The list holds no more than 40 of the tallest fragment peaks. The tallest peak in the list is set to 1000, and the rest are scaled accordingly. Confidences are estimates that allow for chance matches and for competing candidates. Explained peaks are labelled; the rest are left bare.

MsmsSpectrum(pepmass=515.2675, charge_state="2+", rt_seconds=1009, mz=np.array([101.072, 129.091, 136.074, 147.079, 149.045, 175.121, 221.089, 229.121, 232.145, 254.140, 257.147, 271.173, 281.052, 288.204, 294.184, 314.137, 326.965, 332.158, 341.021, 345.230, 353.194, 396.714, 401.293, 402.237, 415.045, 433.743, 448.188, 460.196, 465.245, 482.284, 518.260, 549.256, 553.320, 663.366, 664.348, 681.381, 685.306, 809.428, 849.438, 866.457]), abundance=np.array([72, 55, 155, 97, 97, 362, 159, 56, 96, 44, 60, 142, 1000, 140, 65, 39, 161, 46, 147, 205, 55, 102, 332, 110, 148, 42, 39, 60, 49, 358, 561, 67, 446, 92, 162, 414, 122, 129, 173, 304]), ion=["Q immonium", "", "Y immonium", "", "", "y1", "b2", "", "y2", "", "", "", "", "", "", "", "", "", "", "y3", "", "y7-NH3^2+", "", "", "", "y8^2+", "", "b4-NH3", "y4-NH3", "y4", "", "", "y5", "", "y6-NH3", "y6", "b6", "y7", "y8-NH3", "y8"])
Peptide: YGQQAHIGR
Confidence in the match: 0.90
Elemental formula: C44H68N16O13
Explained intensity: 49%
Bond coverage: 8 of 8
Observed mass: 1028.520 Da
Peptide ends: one end was not made by the enzyme
Order not fixed by the main ion series: none

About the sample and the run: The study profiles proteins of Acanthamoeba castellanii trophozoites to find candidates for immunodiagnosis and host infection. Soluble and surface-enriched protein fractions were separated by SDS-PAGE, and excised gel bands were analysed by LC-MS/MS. Experimental condition: organism: Acanthamoeba castellanii; material: trophozoite cells; method: SDS-PAGE gel bands, nanoESI LC-MS/MS. Digested with trypsin.